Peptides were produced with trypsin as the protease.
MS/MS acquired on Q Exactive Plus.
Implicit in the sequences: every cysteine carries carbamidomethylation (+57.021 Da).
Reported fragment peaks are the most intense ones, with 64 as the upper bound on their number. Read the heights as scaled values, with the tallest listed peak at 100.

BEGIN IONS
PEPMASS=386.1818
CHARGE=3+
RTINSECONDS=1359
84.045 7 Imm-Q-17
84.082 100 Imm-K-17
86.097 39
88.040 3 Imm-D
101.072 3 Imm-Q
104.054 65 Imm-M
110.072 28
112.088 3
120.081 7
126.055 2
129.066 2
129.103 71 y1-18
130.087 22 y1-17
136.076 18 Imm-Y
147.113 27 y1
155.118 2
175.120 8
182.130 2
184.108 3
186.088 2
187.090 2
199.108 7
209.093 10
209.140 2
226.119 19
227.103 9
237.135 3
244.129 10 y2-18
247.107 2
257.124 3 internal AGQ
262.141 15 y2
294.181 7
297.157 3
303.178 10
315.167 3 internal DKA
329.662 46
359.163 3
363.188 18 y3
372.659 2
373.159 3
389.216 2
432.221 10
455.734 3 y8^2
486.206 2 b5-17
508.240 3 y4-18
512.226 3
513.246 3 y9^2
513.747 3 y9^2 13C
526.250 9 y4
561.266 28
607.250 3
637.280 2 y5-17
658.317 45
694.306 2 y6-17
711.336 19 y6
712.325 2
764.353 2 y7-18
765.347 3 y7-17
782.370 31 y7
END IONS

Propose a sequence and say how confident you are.
MDKAGQYTDK
Chance of being right: 99%